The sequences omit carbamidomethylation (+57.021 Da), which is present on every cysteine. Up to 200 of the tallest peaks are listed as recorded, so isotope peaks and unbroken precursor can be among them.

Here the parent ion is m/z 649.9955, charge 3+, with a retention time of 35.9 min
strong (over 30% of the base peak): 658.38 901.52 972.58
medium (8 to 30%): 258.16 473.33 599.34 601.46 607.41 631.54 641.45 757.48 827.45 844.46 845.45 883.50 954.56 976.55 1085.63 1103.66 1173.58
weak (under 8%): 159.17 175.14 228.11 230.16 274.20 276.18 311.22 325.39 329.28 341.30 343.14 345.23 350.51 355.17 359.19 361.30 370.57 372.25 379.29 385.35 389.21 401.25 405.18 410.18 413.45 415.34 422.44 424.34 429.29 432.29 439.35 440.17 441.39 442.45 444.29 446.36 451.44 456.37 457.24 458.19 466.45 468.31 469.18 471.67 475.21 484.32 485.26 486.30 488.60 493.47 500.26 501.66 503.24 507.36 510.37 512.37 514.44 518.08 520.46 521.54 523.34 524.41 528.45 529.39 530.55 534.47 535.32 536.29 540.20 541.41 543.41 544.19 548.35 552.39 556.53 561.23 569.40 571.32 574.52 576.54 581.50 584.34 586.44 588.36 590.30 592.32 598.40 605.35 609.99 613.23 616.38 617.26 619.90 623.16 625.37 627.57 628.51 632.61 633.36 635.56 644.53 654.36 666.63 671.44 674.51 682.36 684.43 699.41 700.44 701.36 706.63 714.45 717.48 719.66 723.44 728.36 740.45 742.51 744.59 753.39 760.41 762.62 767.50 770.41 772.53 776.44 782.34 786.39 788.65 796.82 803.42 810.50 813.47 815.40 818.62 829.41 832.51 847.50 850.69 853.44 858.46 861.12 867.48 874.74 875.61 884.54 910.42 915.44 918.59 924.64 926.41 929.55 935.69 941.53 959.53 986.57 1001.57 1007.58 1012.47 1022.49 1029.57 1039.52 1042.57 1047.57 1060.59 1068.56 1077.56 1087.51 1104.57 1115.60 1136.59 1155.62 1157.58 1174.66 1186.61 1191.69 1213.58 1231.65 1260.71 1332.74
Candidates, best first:
- GSMLNLTQMAGSVGQQAVR (high)
Explained intensity: 48%
Bonds covered: 16 of 18
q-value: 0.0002
Interpreted peaks: [(175.14, "y1"), (274.20, "y2"), (345.23, "y3"), (473.33, "y4"), (601.46, "y5"), (658.38, "y6"), (757.48, "y7"), (844.46, "y8"), (901.52, "y9"), (972.58, "y10"), (1103.66, "y11"), (1231.65, "y12"), (1332.74, "y13"), (276.18, "b3"), (389.21, "b4"), (503.24, "b5"), (717.48, "b7"), (976.55, "b9"), (1047.57, "b10"), (1191.69, "b12"), (641.45, "y6-NH3"), (883.50, "y9-H2O"), (954.56, "y10-H2O"), (1085.63, "y11-H2O"), (607.41, "y12-H2O 2+"), (258.16, "b3-H2O"), (598.40, "b6-H2O"), (599.34, "b6-NH3"), (699.41, "b7-H2O"), (1173.58, "b12-H2O"), (827.45, "b8-H2O or y8-NH3"), (1174.66, "b12-H2O 13C")]

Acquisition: Conditions of this sample: run type: fraction series; organism: Candidatus Nanohaloarchaeum antarcticus with Halorubrum lacusprofundi (enrichment co-culture); material: cells (whole cell protein extract); extract: SDS-PAGE gel slice, in-gel trypsin digest; fraction: gel slice 95-175 kDa. Digestion enzyme: trypsin. Acquisition instrument: Orbitrap Fusion Lumos. Fragment masses are of low resolution, good to about 0.5 m/z.